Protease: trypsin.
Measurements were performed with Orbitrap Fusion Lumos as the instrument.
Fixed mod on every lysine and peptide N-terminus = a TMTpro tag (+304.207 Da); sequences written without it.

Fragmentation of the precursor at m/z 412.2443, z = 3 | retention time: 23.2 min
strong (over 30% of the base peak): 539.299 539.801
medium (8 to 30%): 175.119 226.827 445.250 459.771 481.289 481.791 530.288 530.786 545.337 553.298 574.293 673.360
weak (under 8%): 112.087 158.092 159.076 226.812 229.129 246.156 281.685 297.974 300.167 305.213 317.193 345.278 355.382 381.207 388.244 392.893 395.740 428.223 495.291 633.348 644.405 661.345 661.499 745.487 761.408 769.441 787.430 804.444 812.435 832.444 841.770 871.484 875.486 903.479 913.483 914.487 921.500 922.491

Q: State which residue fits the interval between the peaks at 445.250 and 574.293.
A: Observed 129.043, residue mass 129.043, matched to glutamate (E).

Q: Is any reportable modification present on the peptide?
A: No modification to report.

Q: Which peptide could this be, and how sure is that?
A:
#1 TRVEQAAR - 99%

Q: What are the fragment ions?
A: R-NH3 immonium 112.087 | y1-NH3 158.092 | y1 175.119 | y2-NH3 229.129 | y2 246.156 | b2(2+) 281.685 | y3-NH3 300.167 | cleaved tag 305.213 | y3 317.193 | b4(2+) 395.740 | y4-NH3 428.223 | y4 445.250 | b5(2+) 459.771 | b6(2+) 495.291 | b2-NH3 545.337 | y5 574.293 | b3-NH3 644.405 | y6 673.360 | y7-NH3 812.435

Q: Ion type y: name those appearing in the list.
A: y1, y2, y3, y4, y5 and y6.

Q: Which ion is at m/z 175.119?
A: The peak at m/z 175.119 is the ion y1, which here means the last residue (R), charge 1+.

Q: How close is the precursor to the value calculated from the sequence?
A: The calculated m/z comes out at 412.2444, for an error of -0.3 ppm.

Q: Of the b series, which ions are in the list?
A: b2, b4, b5 and b6.